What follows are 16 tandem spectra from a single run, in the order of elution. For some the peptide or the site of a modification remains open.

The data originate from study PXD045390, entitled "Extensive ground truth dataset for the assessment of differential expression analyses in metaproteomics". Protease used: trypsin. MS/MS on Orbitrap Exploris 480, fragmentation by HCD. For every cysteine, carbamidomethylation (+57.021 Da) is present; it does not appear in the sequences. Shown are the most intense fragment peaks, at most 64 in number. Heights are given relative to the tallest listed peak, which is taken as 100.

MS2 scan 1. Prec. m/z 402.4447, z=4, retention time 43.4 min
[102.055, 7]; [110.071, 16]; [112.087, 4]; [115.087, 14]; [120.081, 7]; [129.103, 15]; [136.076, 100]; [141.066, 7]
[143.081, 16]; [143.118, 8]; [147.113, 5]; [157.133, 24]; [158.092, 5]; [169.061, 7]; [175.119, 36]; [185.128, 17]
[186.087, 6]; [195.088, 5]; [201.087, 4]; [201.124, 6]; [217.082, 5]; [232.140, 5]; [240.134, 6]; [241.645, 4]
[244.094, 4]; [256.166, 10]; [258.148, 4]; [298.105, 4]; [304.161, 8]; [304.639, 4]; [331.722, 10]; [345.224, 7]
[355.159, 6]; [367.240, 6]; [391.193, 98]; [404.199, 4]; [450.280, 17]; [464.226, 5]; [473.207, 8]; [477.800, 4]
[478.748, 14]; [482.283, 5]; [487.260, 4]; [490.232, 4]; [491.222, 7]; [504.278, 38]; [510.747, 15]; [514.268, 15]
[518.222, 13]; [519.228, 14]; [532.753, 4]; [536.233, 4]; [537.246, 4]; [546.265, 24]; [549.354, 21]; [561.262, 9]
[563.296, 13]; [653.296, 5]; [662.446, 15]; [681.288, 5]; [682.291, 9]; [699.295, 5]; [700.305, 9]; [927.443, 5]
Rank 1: ANEAVGHGDCIHIGR at M+1 [probable, 90%]
Formula: C65H104N24O22S
Bonds covered: 8 of 14
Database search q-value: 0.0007
Peak assignments:
- y1, 175.119
- y2, 232.140
- y3, 345.224
- y4, 482.283
- y4²⁺, 241.645
- y8, 927.443
- y8²⁺, 464.226
- y9²⁺, 532.753
- y10²⁺, 561.262
- b2, 186.087
- b2-NH3, 169.061
- b3-NH3, 298.105
- a2, 158.092
- imm E, 102.055
- imm H, 110.071
- imm R-NH3, 112.087

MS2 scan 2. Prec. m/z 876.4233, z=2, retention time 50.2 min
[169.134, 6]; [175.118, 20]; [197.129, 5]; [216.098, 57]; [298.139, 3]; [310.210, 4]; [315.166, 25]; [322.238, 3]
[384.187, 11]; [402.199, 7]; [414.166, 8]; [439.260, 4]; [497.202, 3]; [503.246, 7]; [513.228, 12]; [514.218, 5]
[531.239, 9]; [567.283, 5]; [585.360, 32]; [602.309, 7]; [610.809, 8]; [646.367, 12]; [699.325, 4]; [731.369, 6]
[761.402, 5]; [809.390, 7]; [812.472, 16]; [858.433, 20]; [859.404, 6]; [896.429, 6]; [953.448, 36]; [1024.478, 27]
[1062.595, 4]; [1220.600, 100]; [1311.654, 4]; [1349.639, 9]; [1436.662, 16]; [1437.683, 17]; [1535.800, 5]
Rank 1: TNVSEPVAGSGNATYQR at M+1 [confident, 99%]
Formula: C72H115N23O28
Bonds covered: 10 of 16
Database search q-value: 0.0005
Peak assignments:
- y1, 175.118
- y4, 567.283
- y7, 809.390
- y8, 896.429
- y9, 953.448
- y10, 1024.478
- y12, 1220.600
- y12²⁺, 610.809
- y13, 1349.639
- y14, 1436.662
- b2, 216.098
- b3, 315.166
- b4, 402.199
- b5, 531.239
- b3-NH3, 298.139
- b4-H2O, 384.187
- b5-H2O, 513.228
- b5-NH3, 514.218
- a5, 503.246
- int PV-CO, 169.134
- int PV, 197.129

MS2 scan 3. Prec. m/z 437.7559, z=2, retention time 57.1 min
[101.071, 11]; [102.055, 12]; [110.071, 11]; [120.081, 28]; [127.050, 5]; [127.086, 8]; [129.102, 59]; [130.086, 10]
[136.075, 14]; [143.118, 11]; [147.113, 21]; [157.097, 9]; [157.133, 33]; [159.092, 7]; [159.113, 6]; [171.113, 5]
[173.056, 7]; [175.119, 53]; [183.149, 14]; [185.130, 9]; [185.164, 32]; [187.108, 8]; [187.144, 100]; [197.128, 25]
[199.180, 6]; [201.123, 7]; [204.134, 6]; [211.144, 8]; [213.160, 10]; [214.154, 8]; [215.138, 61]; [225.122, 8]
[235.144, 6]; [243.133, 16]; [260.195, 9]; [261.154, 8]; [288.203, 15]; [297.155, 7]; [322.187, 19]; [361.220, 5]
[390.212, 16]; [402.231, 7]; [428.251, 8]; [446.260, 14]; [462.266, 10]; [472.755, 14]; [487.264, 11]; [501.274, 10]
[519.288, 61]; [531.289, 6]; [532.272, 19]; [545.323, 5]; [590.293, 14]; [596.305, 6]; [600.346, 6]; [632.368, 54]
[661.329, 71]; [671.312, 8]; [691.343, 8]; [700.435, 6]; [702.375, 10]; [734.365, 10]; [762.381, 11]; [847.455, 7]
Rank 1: QLSVGELK at M+1 [likely, 65%] or QLSVADLK at M+1 [unlikely, 20%] or ELLGTSVR [unlikely, 10%]
The evidence is split between these peptides.
Peak assignments (best match):
- y1, 147.113
- y2, 260.195
- y4, 446.260
- y5, 545.323
- y6, 632.368
- b4, 428.251
- y1-H2O, 129.102
- y1-NH3, 130.086
- b2-NH3, 225.122
- b6-H2O, 596.305
- a1, 101.071
- a2, 214.154
- imm E, 102.055

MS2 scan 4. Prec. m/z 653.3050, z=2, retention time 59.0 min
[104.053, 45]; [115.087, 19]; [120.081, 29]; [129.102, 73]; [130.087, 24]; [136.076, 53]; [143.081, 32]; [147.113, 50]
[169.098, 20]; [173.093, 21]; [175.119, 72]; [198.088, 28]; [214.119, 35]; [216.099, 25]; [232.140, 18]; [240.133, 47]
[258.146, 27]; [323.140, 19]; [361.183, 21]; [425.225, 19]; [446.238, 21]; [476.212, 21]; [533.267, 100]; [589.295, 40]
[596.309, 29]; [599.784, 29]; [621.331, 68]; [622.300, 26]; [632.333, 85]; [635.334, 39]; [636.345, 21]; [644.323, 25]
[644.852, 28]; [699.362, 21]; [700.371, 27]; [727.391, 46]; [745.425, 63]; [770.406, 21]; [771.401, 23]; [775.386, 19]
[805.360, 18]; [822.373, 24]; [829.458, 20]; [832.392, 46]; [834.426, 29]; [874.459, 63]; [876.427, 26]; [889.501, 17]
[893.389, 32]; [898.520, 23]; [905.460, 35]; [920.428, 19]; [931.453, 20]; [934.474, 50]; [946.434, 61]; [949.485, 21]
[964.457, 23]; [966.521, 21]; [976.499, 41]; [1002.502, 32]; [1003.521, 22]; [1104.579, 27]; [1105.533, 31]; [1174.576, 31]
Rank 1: MN[+0.9840]GQELVSSSPR [confident, 98%]
Formula: C52H88N16O21S
Mass error: -5.8 ppm
Bonds covered: 8 of 11
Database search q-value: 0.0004
Peak assignments:
- y1, 175.119
- y4, 446.238
- y5, 533.267
- y6, 632.333
- y7, 745.425
- y8, 874.459
- y9, 1002.502
- y11, 1174.576
- imm M, 104.053

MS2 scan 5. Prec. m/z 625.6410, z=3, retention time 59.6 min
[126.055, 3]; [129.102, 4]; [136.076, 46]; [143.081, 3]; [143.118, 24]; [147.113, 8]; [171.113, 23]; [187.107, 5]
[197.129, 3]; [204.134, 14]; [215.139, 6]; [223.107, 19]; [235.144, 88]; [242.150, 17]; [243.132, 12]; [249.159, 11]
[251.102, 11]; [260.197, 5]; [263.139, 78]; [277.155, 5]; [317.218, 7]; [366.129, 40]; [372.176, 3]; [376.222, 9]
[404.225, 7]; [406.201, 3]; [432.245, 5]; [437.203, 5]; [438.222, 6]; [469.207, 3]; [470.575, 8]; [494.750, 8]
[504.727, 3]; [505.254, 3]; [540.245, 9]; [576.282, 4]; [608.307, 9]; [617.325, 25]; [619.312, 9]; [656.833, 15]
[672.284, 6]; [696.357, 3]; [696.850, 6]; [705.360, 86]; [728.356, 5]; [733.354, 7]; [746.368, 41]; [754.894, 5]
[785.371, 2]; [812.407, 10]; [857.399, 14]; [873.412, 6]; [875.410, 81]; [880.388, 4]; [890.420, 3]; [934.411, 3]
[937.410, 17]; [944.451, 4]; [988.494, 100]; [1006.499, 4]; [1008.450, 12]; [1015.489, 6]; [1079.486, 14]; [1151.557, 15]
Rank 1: SYDVPPPGGESLRDTGAR at M+1 [probable, 90%]
Formula: C79H124N24O29
Bonds covered: 6 of 17
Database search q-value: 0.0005
Peak assignments:
- y4, 404.225
- y12²⁺, 608.307
- y13²⁺, 656.833
- y14²⁺, 705.360
- y15²⁺, 754.894
- y16²⁺, 812.407
- b2, 251.102
- b3, 366.129
- y14-H2O²⁺, 696.357
- y14-NH3²⁺, 696.850
- a2, 223.107
- imm Y, 136.076

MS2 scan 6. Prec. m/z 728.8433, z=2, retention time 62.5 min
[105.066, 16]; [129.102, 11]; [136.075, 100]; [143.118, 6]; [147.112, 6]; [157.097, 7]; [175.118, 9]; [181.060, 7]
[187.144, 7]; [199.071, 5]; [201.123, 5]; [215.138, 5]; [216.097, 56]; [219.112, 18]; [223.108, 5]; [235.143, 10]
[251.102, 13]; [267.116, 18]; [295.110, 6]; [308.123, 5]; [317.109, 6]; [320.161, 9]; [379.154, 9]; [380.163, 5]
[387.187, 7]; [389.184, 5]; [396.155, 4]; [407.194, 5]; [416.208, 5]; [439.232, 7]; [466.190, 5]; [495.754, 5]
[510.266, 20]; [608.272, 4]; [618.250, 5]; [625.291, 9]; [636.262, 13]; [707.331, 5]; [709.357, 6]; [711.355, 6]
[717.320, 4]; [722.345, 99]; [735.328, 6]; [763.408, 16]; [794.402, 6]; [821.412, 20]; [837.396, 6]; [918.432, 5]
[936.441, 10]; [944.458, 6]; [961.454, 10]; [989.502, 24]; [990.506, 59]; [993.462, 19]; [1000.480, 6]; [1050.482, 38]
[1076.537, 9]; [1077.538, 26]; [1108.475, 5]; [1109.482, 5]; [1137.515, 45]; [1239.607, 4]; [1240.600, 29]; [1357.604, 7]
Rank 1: VGYSGGDVPN[+0.9840]ATYR [confident, 99%]
Formula: C63H93N17O23
Mass error: +6.2 ppm
Bonds covered: 12 of 13
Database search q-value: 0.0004
Peak assignments:
- y1, 175.118
- y3, 439.232
- y4, 510.266
- y5, 625.291
- y6, 722.345
- y7, 821.412
- y8, 936.441
- y9, 993.462
- y10, 1050.482
- y11, 1137.515
- y13, 1357.604
- b2, 157.097
- b3, 320.161
- b4, 407.194
- b7, 636.262
- b8, 735.328
- y5-NH3, 608.272
- y8-H2O, 918.432
- b4-H2O, 389.184
- b7-H2O, 618.250
- b8-H2O, 717.320
- a2, 129.102
- a8, 707.331
- int YS-CO, 223.108
- int YS, 251.102
- int GYS, 308.123
- int SGGD, 317.109
- imm Y, 136.075

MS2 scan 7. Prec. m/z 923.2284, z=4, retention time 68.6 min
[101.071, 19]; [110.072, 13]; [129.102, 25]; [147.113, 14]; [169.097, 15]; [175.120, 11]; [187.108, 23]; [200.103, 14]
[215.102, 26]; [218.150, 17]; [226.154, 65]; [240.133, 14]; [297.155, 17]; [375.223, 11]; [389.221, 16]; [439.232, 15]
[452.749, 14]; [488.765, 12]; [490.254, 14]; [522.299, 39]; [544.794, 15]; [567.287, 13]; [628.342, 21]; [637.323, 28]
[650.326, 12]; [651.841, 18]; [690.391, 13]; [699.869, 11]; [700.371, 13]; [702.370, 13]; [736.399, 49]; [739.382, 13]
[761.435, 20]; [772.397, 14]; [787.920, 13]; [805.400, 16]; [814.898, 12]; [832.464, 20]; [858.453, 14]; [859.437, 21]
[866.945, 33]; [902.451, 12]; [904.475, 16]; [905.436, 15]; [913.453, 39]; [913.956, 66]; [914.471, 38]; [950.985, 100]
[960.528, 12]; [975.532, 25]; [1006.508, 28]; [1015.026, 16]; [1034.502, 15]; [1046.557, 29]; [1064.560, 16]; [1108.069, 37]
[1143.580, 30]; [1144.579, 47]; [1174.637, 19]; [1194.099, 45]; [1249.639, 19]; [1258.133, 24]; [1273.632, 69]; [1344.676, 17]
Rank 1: VDPKPAQPAAAQQTASVQPAPYKAPAATQTVDDVEK at M+1 [confident, 99%]
Formula: C161H258N44O55
Bonds covered: 21 of 35
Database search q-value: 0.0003
Peak assignments:
- y1, 147.113
- y3, 375.223
- y4, 490.254
- y7, 805.400
- y9, 1034.502
- y12, 1273.632
- y12²⁺, 637.323
- y13, 1344.676
- y16²⁺, 866.945
- y17²⁺, 902.451
- y18²⁺, 950.985
- y19²⁺, 1015.026
- y20²⁺, 1064.560
- y21²⁺, 1108.069
- y22²⁺, 1143.580
- y23²⁺, 1194.099
- y24²⁺, 1258.133
- b2, 215.102
- b7, 736.399
- b9, 904.475
- b9²⁺, 452.749
- b10, 975.532
- b11, 1046.557
- b12, 1174.637
- b13²⁺, 651.841
- b14²⁺, 702.370
- y1-H2O, 129.102
- y19-NH3²⁺, 1006.508
- y24-NH3²⁺, 1249.639
- b16-H2O²⁺, 772.397
- a2, 187.108
- int PA, 169.097
- int AQ, 200.103
- int PK, 226.154
- int PAA, 240.133
- int PAQ, 297.155
- int PYK, 389.221
- int PAAAQ, 439.232
- int PAAAQQ, 567.287
- int PAPYKA, 628.342
- imm Q, 101.071

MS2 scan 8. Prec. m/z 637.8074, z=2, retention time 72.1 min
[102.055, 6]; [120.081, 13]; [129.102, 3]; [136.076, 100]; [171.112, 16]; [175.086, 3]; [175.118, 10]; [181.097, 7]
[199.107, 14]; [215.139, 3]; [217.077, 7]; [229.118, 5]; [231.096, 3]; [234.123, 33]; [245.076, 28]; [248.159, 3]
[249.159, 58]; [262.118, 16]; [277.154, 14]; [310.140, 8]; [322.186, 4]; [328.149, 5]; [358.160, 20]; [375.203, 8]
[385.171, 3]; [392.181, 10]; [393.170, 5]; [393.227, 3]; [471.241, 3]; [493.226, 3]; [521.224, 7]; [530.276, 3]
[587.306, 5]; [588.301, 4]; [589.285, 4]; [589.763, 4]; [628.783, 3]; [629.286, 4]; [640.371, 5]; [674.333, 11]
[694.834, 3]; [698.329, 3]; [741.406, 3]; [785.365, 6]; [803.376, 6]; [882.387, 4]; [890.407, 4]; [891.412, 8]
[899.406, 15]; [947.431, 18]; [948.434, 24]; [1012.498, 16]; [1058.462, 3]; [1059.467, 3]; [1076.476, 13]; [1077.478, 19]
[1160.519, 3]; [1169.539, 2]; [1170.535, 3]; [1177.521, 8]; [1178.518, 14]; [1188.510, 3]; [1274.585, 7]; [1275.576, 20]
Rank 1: NFLNSSFSETK at M+1 [probable, 85%] or something unlisted [unlikely, 15%]
Formula: C56H84N14O20
Bonds covered: 5 of 10
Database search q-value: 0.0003
Peak assignments:
- y2, 248.159
- y6, 698.329
- y7, 785.365
- y8, 899.406
- y9, 1012.498
- b2, 262.118
- b3, 375.203
- y1-H2O, 129.102
- y8-NH3, 882.387
- b4-H2O, 471.241
- a2, 234.123
- parent-NH3²⁺, 628.783
- imm E, 102.055
- imm F, 120.081
- parent-NH3²⁺ iso1, 629.286

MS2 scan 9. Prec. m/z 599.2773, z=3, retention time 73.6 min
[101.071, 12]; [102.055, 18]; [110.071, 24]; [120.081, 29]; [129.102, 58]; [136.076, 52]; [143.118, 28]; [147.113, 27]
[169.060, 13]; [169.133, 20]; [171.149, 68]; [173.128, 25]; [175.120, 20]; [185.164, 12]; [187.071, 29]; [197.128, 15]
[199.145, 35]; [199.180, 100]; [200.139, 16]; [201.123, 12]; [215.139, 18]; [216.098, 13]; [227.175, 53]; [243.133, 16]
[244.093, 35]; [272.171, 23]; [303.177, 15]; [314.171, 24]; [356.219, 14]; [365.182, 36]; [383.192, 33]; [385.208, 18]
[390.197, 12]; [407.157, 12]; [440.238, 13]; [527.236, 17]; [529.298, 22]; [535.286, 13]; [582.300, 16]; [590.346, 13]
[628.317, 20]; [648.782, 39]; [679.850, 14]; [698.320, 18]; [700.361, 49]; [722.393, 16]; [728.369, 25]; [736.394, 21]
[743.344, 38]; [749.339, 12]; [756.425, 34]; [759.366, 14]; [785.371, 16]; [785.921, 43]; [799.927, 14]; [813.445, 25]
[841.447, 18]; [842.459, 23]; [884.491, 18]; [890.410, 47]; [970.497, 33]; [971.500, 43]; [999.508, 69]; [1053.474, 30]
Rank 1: EGLTVNEYFN[+0.9840]STHGAR [confident, 99%]
Formula: C77H114N22O28
Mass error: -4.0 ppm
Bonds covered: 10 of 15
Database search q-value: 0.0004
Peak assignments:
- y1, 175.120
- y3, 303.177
- y4, 440.238
- y6, 628.317
- y8, 890.410
- y9²⁺, 527.236
- y11²⁺, 648.782
- y12²⁺, 698.320
- b2, 187.071
- b7, 743.344
- b9, 1053.474
- b2-H2O, 169.060
- b4-H2O, 383.192
- a1, 102.055
- int NEY, 407.157
- imm H, 110.071
- imm F, 120.081
- imm Y, 136.076

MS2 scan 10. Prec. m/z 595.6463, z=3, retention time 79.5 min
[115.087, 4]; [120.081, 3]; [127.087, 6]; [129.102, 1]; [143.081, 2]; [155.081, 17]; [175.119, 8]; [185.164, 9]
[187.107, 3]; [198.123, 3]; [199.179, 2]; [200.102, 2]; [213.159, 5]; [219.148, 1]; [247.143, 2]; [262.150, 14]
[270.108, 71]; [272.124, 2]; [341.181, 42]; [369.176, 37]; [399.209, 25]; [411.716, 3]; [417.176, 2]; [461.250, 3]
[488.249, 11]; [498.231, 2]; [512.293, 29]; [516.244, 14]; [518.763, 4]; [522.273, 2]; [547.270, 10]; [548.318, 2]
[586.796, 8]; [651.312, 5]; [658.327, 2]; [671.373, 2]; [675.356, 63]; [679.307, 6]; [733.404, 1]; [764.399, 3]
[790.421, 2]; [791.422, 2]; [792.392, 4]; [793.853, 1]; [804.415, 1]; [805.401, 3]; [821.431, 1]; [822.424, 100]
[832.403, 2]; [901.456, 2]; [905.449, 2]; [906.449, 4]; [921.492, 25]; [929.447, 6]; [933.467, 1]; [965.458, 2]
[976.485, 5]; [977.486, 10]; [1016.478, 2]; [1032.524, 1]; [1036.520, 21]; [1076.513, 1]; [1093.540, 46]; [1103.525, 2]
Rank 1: AAGENPVIVALKDESDR at M+1 [unlikely, 25%] or something unlisted [likely, 75%]
Peak assignments:
- y1, 175.119
- y8, 933.467
- y9, 1032.524
- y12²⁺, 671.373
- y15²⁺, 821.431
- b2, 143.081
- b3, 200.102
- b16²⁺, 805.401
- a2, 115.087

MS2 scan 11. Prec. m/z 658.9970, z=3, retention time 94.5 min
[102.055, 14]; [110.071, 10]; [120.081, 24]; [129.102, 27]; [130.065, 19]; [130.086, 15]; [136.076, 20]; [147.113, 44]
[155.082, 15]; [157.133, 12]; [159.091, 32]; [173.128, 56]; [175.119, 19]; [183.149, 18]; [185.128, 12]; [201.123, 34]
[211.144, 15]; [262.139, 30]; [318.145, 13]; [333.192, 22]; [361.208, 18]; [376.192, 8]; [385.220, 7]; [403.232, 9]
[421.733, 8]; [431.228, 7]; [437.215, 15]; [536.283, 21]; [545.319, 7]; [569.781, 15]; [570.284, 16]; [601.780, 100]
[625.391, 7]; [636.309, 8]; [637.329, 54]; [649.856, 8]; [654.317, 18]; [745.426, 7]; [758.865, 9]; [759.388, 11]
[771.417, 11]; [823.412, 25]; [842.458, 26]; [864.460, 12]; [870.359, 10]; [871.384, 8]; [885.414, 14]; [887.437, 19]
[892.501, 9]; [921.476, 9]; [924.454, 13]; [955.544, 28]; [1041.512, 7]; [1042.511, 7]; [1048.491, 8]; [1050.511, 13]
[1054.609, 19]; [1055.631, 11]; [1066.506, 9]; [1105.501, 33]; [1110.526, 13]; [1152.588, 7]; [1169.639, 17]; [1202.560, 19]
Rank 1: STLHGGTPLGETWTVFDR at M+1 [confident, 98%]
Formula: C88H132N24O28
Bonds covered: 10 of 17
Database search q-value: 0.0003
Peak assignments:
- y1, 175.119
- y3, 437.215
- y4, 536.283
- y5, 637.329
- y6, 823.412
- y7, 924.454
- y9, 1110.526
- b7, 654.317
- b8²⁺, 376.192
- b9, 864.460
- b10, 921.476
- b11, 1050.511
- b7-H2O, 636.309
- imm E, 102.055
- imm H, 110.071
- imm F, 120.081
- imm W, 159.091

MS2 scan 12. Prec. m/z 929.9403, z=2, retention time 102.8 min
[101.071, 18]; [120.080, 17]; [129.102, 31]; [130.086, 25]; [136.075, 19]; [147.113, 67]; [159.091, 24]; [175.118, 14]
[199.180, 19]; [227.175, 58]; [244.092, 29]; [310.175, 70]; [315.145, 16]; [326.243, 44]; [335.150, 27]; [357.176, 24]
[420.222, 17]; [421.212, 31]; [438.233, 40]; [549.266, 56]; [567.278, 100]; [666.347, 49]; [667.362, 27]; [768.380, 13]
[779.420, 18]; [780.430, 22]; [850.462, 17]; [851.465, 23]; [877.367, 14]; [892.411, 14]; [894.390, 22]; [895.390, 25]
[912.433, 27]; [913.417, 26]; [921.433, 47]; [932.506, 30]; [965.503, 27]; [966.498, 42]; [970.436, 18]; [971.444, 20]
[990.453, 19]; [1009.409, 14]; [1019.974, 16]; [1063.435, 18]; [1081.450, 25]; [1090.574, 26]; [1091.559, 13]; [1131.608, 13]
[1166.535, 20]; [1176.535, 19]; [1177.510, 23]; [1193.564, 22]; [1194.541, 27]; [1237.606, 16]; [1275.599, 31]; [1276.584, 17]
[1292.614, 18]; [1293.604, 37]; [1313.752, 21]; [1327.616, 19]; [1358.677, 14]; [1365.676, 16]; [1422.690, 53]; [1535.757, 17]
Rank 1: no peptide assigned

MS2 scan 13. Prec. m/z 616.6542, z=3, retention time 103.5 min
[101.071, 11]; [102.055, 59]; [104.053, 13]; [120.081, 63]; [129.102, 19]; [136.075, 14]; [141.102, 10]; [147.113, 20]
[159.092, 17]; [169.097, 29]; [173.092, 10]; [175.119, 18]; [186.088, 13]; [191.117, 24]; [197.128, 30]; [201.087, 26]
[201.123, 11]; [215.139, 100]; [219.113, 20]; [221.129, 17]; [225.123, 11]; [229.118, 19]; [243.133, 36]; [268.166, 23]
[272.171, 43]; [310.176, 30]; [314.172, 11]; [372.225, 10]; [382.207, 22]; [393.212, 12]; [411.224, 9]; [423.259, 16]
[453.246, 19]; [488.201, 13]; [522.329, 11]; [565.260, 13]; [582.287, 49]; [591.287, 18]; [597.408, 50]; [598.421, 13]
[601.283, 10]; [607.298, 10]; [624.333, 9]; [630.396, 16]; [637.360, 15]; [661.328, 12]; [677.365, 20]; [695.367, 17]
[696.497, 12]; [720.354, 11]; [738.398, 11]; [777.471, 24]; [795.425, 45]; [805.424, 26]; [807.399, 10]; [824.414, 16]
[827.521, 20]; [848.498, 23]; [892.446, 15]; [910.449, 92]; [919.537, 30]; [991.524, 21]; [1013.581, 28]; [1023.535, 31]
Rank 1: ELPAVNAEIDGTDVIYK at M+1 [confident, 99%]
Formula: C82H131N19O29
Bonds covered: 13 of 16
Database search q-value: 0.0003
Peak assignments:
- y1, 147.113
- y2, 310.176
- y3, 423.259
- y4, 522.329
- y5, 637.360
- y6, 738.398
- y7, 795.425
- y8, 910.449
- y9, 1023.535
- b2, 243.133
- b4, 411.224
- b6, 624.333
- b7, 695.367
- b8, 824.414
- y1-H2O, 129.102
- y8-H2O, 892.446
- b2-H2O, 225.123
- b4-H2O, 393.212
- b7-H2O, 677.365
- a1, 102.055
- a2, 215.139
- int PA-CO, 141.102
- int PA, 169.097
- int AE-CO, 173.092
- int NA, 186.088
- int AE, 201.087
- int ID-CO, 201.123
- int ID, 229.118
- int PAV, 268.166
- int AEI, 314.172
- int PAVN, 382.207
- int PAVNA, 453.246
- int PAVNAE, 582.287
- imm Y, 136.075

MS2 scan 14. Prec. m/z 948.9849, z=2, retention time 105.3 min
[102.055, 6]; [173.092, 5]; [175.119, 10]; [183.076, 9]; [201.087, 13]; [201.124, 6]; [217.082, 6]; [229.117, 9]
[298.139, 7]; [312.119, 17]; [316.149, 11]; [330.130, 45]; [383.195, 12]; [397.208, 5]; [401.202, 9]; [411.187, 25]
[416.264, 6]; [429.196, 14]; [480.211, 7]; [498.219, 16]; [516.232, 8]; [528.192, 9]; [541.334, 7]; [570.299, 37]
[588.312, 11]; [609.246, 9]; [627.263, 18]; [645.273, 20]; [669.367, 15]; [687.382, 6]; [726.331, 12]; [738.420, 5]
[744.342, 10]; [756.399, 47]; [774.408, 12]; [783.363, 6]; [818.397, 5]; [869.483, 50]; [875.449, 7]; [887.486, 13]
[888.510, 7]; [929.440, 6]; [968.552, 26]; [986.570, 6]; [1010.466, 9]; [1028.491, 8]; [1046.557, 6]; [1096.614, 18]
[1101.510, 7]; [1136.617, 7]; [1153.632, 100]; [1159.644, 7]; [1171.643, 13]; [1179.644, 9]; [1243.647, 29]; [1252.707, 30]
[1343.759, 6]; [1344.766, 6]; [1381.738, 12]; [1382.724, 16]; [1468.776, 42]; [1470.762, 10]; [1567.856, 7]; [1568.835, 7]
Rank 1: none found

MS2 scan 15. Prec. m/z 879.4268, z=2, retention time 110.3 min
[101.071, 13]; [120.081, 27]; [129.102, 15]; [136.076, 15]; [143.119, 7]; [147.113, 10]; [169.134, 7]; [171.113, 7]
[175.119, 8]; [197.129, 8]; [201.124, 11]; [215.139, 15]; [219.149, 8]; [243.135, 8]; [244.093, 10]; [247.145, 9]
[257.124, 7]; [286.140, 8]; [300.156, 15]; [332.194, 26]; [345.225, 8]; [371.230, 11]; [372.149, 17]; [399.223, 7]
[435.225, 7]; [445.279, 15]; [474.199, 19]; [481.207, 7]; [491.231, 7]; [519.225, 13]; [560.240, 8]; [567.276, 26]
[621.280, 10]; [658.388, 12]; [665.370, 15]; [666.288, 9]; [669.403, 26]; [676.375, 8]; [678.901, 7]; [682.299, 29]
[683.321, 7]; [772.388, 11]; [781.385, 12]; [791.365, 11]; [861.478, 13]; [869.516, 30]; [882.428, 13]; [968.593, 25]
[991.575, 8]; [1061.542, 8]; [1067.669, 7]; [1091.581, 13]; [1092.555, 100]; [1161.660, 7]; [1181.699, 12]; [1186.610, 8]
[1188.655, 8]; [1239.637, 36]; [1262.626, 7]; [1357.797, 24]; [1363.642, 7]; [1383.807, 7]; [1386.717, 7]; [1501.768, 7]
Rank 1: AGQDFFPLTVN[+0.9840]YQEK [confident, 99%]
Formula: C81H116N18O26
Mass error: +4.7 ppm
Bonds covered: 9 of 14
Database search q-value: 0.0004
Peak assignments:
- y1, 147.113
- y4, 567.276
- y5, 682.299
- y6, 781.385
- y7, 882.428
- y9, 1092.555
- y10, 1239.637
- y11, 1386.717
- b3, 257.124
- b4, 372.149
- b5, 519.225
- b6, 666.288
- y1-H2O, 129.102
- a2, 101.071
- imm F, 120.081
- imm Y, 136.076

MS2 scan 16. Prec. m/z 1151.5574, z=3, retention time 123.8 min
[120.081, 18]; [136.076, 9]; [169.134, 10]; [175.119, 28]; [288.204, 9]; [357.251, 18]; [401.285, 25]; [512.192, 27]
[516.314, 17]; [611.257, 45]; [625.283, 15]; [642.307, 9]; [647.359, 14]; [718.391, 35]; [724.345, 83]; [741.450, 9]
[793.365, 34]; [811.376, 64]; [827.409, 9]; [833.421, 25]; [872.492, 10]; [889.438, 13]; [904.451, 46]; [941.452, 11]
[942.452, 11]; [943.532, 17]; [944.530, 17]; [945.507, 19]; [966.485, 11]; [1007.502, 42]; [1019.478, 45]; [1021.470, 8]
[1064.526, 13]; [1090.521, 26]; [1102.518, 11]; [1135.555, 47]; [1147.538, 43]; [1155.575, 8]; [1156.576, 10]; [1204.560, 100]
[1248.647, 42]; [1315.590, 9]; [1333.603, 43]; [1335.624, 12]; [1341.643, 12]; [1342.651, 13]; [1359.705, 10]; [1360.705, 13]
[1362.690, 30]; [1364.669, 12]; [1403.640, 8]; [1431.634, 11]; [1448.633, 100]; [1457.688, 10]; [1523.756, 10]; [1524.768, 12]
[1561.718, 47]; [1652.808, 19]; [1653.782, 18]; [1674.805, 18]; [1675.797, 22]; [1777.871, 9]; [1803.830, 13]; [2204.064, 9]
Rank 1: VCHDVISPVGAINN[+0.9840]GLELLDEGGADADAMDLIR at M+2 [likely, 80%] or VCHDVISPVGAINNGLELLDEGGADADAMDLIR at M+3 [unlikely, 10%]
Either deamidation, or the instrument picked a heavier isotope.
Peak assignments (best match):
- y1, 175.119
- y2, 288.204
- y3, 401.285
- y4, 516.314
- y5, 647.359
- y6, 718.391
- y7, 833.421
- y8, 904.451
- y9, 1019.478
- y10, 1090.521
- y11, 1147.538
- y12, 1204.560
- y13, 1333.603
- y14, 1448.633
- y15, 1561.718
- y16, 1674.805
- y17, 1803.830
- b4, 512.192
- b5, 611.257
- b6, 724.345
- b7, 811.376
- b9, 1007.502
- b10, 1064.526
- b11, 1135.555
- b12, 1248.647
- b13, 1362.690
- y13-H2O, 1315.590
- b7-H2O, 793.365
- y16 iso1, 1675.797